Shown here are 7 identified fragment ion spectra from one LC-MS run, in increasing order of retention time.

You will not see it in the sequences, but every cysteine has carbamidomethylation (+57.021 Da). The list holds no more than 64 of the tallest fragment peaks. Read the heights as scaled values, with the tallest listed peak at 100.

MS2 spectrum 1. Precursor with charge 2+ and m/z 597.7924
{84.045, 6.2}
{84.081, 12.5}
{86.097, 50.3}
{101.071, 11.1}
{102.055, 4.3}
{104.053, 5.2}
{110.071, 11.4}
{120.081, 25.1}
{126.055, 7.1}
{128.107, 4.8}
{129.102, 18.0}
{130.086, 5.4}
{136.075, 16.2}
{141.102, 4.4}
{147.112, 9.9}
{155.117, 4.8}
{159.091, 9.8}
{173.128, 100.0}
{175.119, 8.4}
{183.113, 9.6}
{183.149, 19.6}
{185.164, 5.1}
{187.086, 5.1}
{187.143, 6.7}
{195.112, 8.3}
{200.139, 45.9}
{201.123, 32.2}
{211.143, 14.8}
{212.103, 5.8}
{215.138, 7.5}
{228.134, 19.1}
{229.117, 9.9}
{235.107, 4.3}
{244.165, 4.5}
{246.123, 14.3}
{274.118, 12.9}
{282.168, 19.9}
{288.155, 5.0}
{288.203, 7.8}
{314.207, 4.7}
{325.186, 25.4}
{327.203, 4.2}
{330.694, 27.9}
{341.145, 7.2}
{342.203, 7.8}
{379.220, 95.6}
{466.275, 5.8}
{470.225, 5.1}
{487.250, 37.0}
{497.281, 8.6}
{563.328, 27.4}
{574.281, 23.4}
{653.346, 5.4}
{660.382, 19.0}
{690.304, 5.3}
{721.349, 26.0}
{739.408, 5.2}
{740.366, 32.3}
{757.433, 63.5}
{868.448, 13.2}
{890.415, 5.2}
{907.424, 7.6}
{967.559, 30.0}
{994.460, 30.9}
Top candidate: TVSWFSPNEK - high, 99%
Modifications: none
Precursor error: -1.2 ppm
Taxon: Mus musculus
Observed mass: 1193.570 Da
Order not fixed by the main ion series: T1-V2, P7-E9
Peak assignments: 147.112: y1, 487.250: y4, 574.281: y5, 721.349: y6, 907.424: y7, 994.460: y8, 201.123: b2, 288.155: b3, 129.102: y1-H2O, 130.086: y1-NH3, 470.225: y4-NH3, 183.113: b2-H2O, 173.128: a2, 341.145: PNE internal, 84.045: imm(E-H2O), 84.081: imm(K-NH3), 102.055: imm(E), 120.081: imm(F), 159.091: imm(W)
Likely also present: NLPLPPPPPPR, 2+, precursor 597.85. Ions: 175.119: y1, 228.134: b2, 325.186: b3, 466.275: y4, 563.328: y5, 660.382: y6, 757.433: y7

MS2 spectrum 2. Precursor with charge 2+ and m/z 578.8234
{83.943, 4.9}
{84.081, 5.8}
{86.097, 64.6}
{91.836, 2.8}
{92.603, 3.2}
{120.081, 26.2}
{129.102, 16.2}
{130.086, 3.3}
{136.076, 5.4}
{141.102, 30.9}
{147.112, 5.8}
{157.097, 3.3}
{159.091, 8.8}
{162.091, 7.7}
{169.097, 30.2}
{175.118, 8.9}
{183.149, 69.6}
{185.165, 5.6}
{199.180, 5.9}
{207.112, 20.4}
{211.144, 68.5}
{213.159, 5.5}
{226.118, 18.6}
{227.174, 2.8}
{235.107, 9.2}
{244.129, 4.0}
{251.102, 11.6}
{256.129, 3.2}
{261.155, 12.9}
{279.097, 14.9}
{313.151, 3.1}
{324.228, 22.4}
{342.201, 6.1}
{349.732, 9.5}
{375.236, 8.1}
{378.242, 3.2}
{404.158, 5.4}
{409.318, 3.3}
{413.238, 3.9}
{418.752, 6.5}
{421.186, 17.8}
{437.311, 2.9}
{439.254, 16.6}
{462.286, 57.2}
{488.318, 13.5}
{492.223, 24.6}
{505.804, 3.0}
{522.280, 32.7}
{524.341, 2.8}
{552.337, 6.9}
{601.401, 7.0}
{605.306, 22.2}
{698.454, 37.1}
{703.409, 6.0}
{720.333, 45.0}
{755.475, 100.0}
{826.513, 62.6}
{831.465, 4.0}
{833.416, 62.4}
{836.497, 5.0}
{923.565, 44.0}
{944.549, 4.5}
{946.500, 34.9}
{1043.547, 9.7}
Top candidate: LPLLDIACNK - high, 99%
Modifications: only the fixed ones
Precursor error: +0.1 ppm
Taxon: Mus musculus
Observed mass: 1155.632 Da
Order not fixed by the main ion series: none
Peak assignments: 147.112: y1, 261.155: y2, 421.186: y3, 492.223: y4, 605.306: y5, 720.333: y6, 833.416: y7, 946.500: y8, 1043.547: y9, 522.280: y9++, 211.144: b2, 324.228: b3, 437.311: b4, 552.337: b5, 129.102: y1-H2O, 130.086: y1-NH3, 244.129: y2-NH3, 404.158: y3-NH3, 183.149: a2, 409.318: a4, 524.341: a5, 199.180: LL-CO internal, 227.174: LL internal, 342.201: LLD internal, 413.238: LDIA internal, 439.254: PLLD internal, 84.081: imm(K-NH3), 86.097: imm(L/I)
Likely also present: FSPAGPILSIR, 2+, precursor 579.34. Ions: 175.118: y1, 235.107: b2, 375.236: y3, 488.318: y4, 601.401: y5, 698.454: y6, 755.475: y7, 826.513: y8, 923.565: y9

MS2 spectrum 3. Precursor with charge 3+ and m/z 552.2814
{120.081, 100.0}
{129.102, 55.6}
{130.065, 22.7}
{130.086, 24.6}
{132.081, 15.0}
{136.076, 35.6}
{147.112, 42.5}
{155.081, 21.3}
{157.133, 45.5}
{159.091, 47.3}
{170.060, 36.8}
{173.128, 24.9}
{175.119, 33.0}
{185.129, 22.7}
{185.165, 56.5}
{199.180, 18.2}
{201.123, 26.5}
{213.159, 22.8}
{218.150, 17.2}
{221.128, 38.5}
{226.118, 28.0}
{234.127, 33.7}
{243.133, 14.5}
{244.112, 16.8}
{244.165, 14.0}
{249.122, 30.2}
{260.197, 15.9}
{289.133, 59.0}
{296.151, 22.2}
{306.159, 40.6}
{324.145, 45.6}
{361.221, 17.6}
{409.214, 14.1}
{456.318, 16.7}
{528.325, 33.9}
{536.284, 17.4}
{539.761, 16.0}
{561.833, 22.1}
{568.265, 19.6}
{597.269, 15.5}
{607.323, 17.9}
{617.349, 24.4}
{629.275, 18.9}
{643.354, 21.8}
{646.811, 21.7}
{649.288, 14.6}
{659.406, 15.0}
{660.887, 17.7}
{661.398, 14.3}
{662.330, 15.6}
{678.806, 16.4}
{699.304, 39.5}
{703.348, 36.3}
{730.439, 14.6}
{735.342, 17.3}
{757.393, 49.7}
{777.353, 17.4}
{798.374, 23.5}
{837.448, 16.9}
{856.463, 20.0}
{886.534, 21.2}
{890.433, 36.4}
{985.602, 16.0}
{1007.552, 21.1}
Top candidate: HWPFMVVNDAGRPK picked at isotope +1 - fairly high, 90%
Modifications: none
Observed mass: 1653.822 Da (M+1 peak)
Order not fixed by the main ion series: H1-W2, P3-F4, A10-R12
Peak assignments: 147.112: y1, 244.165: y2, 528.325: y5, 643.354: y6, 757.393: y7, 856.463: y8, 324.145: b2, 568.265: b4, 699.304: b5, 798.374: b6, 129.102: y1-H2O, 130.086: y1-NH3, 296.151: a2, 120.081: imm(F), 159.091: imm(W)

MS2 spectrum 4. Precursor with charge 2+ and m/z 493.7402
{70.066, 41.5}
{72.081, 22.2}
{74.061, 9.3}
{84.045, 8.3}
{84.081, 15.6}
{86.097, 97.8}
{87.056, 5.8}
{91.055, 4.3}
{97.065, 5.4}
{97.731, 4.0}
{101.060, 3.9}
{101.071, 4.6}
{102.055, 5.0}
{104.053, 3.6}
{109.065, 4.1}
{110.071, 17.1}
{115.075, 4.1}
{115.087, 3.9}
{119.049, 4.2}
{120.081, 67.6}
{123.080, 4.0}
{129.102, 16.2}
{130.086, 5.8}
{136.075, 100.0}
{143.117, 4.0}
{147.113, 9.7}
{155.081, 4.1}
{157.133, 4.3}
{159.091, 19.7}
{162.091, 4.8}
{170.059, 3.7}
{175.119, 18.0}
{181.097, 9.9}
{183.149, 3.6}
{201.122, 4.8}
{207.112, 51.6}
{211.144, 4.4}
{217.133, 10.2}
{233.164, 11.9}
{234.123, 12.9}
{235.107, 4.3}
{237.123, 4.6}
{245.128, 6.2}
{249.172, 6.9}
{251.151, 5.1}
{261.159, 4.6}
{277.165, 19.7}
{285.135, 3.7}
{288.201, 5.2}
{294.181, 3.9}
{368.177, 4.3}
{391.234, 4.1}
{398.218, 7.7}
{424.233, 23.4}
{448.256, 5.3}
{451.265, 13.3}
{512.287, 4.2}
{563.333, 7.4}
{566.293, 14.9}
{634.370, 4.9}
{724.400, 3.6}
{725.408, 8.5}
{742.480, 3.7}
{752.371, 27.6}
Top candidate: SFWDYIR - fairly high, 95%
Modifications: none
Precursor error: +0.1 ppm
Taxon: Mus musculus
Observed mass: 985.466 Da
Order not fixed by the main ion series: S1-F2
Peak assignments: 175.119: y1, 288.201: y2, 451.265: y3, 566.293: y4, 752.371: y5, 235.107: b2, 368.177: y5-NH3++, 207.112: a2, 86.097: imm(L/I), 120.081: imm(F), 136.075: imm(Y), 159.091: imm(W)

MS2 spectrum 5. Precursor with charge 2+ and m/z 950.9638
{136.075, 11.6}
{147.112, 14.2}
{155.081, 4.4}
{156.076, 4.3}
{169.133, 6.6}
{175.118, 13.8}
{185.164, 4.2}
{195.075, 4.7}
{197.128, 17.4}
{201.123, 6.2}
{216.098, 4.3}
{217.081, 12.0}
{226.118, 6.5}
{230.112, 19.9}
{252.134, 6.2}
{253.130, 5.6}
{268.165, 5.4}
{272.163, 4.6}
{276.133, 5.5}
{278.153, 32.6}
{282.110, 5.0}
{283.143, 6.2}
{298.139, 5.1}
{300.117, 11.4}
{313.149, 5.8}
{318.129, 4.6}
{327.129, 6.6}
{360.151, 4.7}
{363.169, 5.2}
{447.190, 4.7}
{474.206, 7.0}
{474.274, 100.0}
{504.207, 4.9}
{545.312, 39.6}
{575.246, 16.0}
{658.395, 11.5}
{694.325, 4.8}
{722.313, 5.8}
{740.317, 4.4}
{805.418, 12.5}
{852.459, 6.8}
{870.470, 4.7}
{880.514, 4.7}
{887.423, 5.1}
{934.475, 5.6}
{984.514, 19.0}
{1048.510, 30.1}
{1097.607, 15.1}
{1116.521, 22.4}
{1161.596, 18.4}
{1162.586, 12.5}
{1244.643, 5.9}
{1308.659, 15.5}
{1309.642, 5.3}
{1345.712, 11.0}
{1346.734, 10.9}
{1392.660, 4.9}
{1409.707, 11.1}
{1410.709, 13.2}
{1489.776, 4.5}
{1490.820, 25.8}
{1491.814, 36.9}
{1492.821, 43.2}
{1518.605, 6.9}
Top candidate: AGFSETFLNEM[+15.9949]IAPVMK - high, 99%
Modifications: oxidation on M11
Precursor error: +1.0 ppm
Taxon: Mus musculus
Observed mass: 1899.913 Da
Order not fixed by the main ion series: A1-F3, P14-V15
Peak assignments: 147.112: y1, 278.153: y2, 474.274: y4, 545.312: y5, 658.395: y6, 805.418: y7, 934.475: y8, 1048.510: y9, 1161.596: y10, 1308.659: y11, 1409.707: y12, 276.133: b3, 363.169: b4, 740.317: b7, 870.470: y8-CH4SO, 984.514: y9-CH4SO, 1345.712: y12-CH4SO, 474.206: b5-H2O, 575.246: b6-H2O, 722.313: b7-H2O, 169.133: PV-CO internal, 197.128: PV internal, 217.081: SE internal, 268.165: APV internal, 300.117: SET-H2O internal, 318.129: SET internal, 504.207: LNEM[+15.9949] internal, 1410.709: y12 13C

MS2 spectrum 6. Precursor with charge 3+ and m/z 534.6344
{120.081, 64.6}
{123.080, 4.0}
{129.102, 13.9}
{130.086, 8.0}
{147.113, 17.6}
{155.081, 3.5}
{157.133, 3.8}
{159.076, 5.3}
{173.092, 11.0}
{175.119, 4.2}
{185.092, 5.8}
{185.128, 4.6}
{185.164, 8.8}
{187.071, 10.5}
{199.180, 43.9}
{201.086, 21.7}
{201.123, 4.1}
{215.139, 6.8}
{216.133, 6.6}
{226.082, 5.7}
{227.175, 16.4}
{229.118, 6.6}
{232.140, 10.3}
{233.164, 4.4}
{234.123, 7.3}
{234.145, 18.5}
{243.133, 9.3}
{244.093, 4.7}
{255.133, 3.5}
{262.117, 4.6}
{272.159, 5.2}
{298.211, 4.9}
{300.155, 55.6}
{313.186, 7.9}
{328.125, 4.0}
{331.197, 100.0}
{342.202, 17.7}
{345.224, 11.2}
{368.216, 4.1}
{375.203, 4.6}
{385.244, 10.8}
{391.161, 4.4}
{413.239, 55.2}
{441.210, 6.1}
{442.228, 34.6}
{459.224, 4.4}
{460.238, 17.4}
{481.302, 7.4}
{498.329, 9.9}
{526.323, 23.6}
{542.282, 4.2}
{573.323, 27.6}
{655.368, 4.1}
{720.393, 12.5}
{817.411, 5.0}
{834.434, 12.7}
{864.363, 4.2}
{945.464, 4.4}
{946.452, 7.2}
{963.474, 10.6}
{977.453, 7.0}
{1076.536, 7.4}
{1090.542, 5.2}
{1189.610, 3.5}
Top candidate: LIDALIENFLEPSK - fairly high, 90%
Modifications: none
Precursor error: +6.3 ppm
Taxon: Mus musculus
Observed mass: 1600.881 Da
Order not fixed by the main ion series: none
Peak assignments: 147.113: y1, 234.145: y2, 331.197: y3, 460.238: y4, 573.323: y5, 720.393: y6, 834.434: y7, 963.474: y8, 227.175: b2, 342.202: b3, 413.239: b4, 526.323: b5, 129.102: y1-H2O, 130.086: y1-NH3, 216.133: y2-H2O, 313.186: y3-H2O, 442.228: y4-H2O, 817.411: y7-NH3, 945.464: y8-H2O, 946.452: y8-NH3, 199.180: a2, 385.244: a4, 498.329: a5, 157.133: AL-CO internal, 159.076: DA-CO internal, 185.092: PS internal, 185.128: AL internal, 187.071: DA internal, 201.123: ID-CO internal, 215.139: IE-CO internal, 226.082: EN-H2O internal, 229.118: ID internal, 234.123: NF-CO internal, 243.133: IE internal, 244.093: EN internal, 262.117: NF internal, 298.211: ALI internal, 300.155: IDA internal, 375.203: NFL internal, 391.161: ENF internal, 120.081: imm(F)

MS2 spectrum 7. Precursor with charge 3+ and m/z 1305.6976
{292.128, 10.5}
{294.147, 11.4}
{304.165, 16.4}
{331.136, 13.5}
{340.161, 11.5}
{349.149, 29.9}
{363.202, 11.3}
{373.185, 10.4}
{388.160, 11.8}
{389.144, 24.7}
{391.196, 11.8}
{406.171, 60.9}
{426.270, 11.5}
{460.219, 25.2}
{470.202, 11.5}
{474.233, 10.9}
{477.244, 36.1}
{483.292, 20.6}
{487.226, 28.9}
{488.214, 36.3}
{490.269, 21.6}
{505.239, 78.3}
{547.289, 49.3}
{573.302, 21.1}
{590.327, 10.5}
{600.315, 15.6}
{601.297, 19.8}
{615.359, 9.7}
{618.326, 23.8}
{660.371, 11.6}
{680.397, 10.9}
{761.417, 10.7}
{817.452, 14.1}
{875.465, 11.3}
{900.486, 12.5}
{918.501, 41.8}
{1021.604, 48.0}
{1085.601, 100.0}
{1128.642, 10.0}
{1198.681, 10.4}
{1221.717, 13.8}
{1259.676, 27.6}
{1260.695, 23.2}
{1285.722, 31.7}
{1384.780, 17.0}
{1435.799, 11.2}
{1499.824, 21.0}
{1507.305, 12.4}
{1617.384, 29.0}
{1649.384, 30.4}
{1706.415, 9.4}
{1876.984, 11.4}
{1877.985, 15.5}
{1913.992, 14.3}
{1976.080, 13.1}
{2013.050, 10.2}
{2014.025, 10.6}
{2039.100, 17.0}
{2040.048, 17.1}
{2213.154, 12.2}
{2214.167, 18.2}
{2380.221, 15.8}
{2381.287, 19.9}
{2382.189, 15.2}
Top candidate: NSFGVIPSTPLAIHTPLMPNQSIDVSLPLNTLGPVM[+15.9949]K - fairly high, 90%
Modifications: oxidation on M36
Precursor error: +0.6 ppm
Taxon: Mus musculus
Observed mass: 3914.071 Da
Order not fixed by the main ion series: N1-F3, P7-T15, P16-M18, P19-I23, P28-L29, P34-V35, M36-K37
Peak assignments: 294.147: y2, 490.269: y4, 547.289: y5, 660.371: y6, 761.417: y7, 875.465: y8, 1085.601: y10, 1198.681: y11, 1285.722: y12, 1384.780: y13, 1499.824: y14, 2039.100: y19, 2380.221: y22, 1649.384: y31++, 349.149: b3, 406.171: b4, 505.239: b5, 618.326: b6, 1876.984: b18, 426.270: y4-CH4SO, 483.292: y5-CH4SO, 1021.604: y10-CH4SO, 1221.717: y12-CH4SO, 1617.384: y31-CH4SO++, 331.136: b3-H2O, 388.160: b4-H2O, 389.144: b4-NH3, 487.226: b5-H2O, 488.214: b5-NH3, 600.315: b6-H2O, 601.297: b6-NH3, 477.244: a5, 590.327: a6, 292.128: SFG internal, 304.165: FGV internal, 340.161: PNQ internal, 391.196: SFGV internal, 1877.985: b18 13C

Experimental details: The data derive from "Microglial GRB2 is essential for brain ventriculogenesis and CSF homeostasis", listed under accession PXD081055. Material from Mus musculus was analysed. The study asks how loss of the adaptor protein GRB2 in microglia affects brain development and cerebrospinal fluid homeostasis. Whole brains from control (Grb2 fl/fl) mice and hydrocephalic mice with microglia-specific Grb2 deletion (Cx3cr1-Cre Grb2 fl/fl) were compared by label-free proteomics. The sample: material: whole brain; genotype: wild type (Grb2 fl/fl control). Proteolytic enzyme: trypsin. Mass spectrometer: Q Exactive Plus. Fragmentation method: HCD.